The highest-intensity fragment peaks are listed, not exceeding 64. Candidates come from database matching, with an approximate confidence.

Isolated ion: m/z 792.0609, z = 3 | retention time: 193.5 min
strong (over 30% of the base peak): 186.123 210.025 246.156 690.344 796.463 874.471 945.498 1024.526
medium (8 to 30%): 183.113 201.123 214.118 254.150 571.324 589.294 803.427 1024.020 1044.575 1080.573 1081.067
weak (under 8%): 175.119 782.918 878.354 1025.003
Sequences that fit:
  VTAWGSEM[+15.9949]PLNQVAAITVEDAR	90%
Formula: C102H164N28O35S; Theoretical neutral mass: 2373.1635 Da; Explained intensity: 61%; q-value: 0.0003; Protein match: Ribosome-recycling factor (frr, Q88MH7); Residues: 42-63; Precursor neutral mass: 2373.161 Da; Order taken from the database: V1-T2, A3-Q12, V18-D20
Peak assignments: 175.12 y1, 183.11 b2-H2O, 201.12 b2, 246.16 y2, 254.15 b3-H2O, 589.29 y5, 690.34 y6, 803.43 y7, 874.47 y8, 945.50 y9, 1044.58 y10

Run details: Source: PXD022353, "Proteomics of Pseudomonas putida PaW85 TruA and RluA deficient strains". organism=Pseudomonas putida KT2440. Sample details: strain: PaW85 (KT2440 isogenic); material: whole cells; genotype: rluA deletion; medium: M9 glucose + casamino acids; time: mid-log phase. Proteolysis was carried out with trypsin. The instrument in this experiment was LTQ Orbitrap XL.